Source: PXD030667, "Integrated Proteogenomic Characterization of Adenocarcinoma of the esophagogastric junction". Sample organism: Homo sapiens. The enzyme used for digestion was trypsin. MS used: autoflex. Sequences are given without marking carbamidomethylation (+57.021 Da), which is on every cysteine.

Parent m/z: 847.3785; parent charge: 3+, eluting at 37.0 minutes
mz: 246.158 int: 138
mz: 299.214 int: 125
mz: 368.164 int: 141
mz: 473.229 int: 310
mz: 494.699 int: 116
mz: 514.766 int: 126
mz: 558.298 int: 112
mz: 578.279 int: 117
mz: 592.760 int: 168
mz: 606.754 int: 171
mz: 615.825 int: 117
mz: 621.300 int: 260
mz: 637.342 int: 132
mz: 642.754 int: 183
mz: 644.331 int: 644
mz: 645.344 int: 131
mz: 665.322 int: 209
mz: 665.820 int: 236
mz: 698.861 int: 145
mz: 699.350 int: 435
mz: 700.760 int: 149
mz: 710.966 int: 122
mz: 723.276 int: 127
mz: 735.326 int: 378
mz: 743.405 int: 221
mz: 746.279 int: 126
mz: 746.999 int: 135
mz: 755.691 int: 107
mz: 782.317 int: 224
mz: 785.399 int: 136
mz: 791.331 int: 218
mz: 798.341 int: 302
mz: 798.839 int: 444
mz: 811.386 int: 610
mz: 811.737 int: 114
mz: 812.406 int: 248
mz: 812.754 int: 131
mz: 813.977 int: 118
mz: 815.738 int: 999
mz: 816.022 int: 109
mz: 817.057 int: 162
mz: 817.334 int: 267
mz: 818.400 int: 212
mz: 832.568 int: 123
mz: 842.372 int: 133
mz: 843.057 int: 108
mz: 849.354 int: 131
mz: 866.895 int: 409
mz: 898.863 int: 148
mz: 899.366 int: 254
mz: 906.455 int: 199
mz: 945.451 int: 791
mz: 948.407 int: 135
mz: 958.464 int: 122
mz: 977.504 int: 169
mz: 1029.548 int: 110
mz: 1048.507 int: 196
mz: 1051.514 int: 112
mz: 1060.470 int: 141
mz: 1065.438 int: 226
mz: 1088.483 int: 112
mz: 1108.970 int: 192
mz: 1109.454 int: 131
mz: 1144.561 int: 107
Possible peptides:
1. M(+15.99)KDCEYQQISPGAAPLPAS(+79.97)PGAR (90%)
Molecular formula: C104H167N30O38PS2
Protein match: Palmitoyltransferase ZDHHC18 (ZDHHC18, Q9NUE0)
Measured neutral mass: 2539.114 Da
Residues the ladder does not order: M1-Q7, Q8-I9, G12-A14, P15-L16, P17-G21, A22-R23
Interpreted peaks:
mz: 246.158 int: 138 ann: y2
mz: 299.214 int: 125 ann: ?
mz: 368.164 int: 141 ann: y7 2+
mz: 473.229 int: 310 ann: y9 2+
mz: 494.699 int: 116 ann: ?
mz: 514.766 int: 126 ann: ?
mz: 558.298 int: 112 ann: ?
mz: 578.279 int: 117 ann: ?
mz: 592.760 int: 168 ann: ?
mz: 606.754 int: 171 ann: b9 2+
mz: 615.825 int: 117 ann: y14-H3PO4 2+
mz: 621.300 int: 260 ann: y13 2+
mz: 637.342 int: 132 ann: y7-H3PO4
mz: 642.754 int: 183 ann: ?
mz: 644.331 int: 644 ann: ?
mz: 645.344 int: 131 ann: ?
mz: 665.322 int: 209 ann: ?
mz: 665.820 int: 236 ann: ?
mz: 698.861 int: 145 ann: ?
mz: 699.350 int: 435 ann: ?
mz: 700.760 int: 149 ann: ?
mz: 710.966 int: 122 ann: ?
mz: 723.276 int: 127 ann: ?
mz: 735.326 int: 378 ann: y7
mz: 743.405 int: 221 ann: ?
mz: 746.279 int: 126 ann: ?
mz: 746.999 int: 135 ann: ?
mz: 755.691 int: 107 ann: ?
mz: 782.317 int: 224 ann: ?
mz: 785.399 int: 136 ann: y16 2+
mz: 791.331 int: 218 ann: ?
mz: 798.341 int: 302 ann: b14 2+
mz: 798.839 int: 444 ann: b14 2+ iso1
mz: 811.386 int: 610 ann: ?
mz: 811.737 int: 114 ann: ?
mz: 812.406 int: 248 ann: ?
mz: 812.754 int: 131 ann: ?
mz: 813.977 int: 118 ann: ?
mz: 815.738 int: 999 ann: ?
mz: 816.022 int: 109 ann: ?
mz: 817.057 int: 162 ann: ?
mz: 817.334 int: 267 ann: ?
mz: 818.400 int: 212 ann: ?
mz: 832.568 int: 123 ann: ?
mz: 842.372 int: 133 ann: ?
mz: 843.057 int: 108 ann: ?
mz: 849.354 int: 131 ann: ?
mz: 866.895 int: 409 ann: ?
mz: 898.863 int: 148 ann: ?
mz: 899.366 int: 254 ann: ?
mz: 906.455 int: 199 ann: ?
mz: 945.451 int: 791 ann: y9
mz: 948.407 int: 135 ann: ?
mz: 958.464 int: 122 ann: ?
mz: 977.504 int: 169 ann: ?
mz: 1029.548 int: 110 ann: ?
mz: 1048.507 int: 196 ann: ?
mz: 1051.514 int: 112 ann: ?
mz: 1060.470 int: 141 ann: ?
mz: 1065.438 int: 226 ann: ?
mz: 1088.483 int: 112 ann: ?
mz: 1108.970 int: 192 ann: ?
mz: 1109.454 int: 131 ann: ?
mz: 1144.561 int: 107 ann: y12